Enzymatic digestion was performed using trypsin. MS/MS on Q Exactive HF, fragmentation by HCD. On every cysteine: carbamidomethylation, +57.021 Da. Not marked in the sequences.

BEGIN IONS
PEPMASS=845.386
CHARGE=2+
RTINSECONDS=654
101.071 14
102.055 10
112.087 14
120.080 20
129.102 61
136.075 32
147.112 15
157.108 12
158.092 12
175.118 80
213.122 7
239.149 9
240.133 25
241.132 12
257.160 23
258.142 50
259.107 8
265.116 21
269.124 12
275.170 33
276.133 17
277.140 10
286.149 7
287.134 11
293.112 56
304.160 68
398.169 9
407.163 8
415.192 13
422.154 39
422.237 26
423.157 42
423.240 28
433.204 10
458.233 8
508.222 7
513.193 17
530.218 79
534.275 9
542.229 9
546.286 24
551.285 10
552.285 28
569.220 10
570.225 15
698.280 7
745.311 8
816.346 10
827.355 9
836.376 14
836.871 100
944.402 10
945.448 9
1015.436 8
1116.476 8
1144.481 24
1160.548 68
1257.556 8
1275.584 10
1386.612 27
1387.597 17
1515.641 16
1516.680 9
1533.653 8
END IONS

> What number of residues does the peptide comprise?
Residues: 14.

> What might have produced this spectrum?
REEDSQAQAEIEER
Confidence: confident
Next best: none close

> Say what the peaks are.
101.071 immonium Q | 102.055 immonium E | 112.087 immonium R-NH3 | 157.108 y1-H2O | 158.092 y1-NH3 | 175.118 y1 | 269.124 b2-NH3 | 286.149 b2 | 287.134 y2-NH3 | 304.160 y2 | 398.169 b3-NH3 | 415.192 b3 | 433.204 y3 | 508.222 b9 2+ | 513.193 b4-NH3 | 530.218 b4 | 546.286 y4 | 745.311 b6 | 816.346 b7 | 836.376 prec-H2O 2+ | 836.871 prec-NH3 2+ | 944.402 b8 | 945.448 y8 | 1015.436 b9 | 1144.481 b10 | 1160.548 y10 | 1257.556 b11 | 1275.584 y11 | 1386.612 b12 | 1387.597 y12-NH3 | 1515.641 b13 | 1533.653 y13

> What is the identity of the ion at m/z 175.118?
The ion y1 accounts for m/z 175.118: the last residue (R), charge 1+.

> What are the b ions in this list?
b2, b3, b4, b6, b7, b8, b9, b10, b11, b12 and b13.

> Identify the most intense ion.
The ion at m/z 836.871 is prec-NH3 2+, corresponding to the whole peptide after loss of ammonia.

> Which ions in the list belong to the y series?
y1, y2, y3, y4, y8, y10, y11 and y13.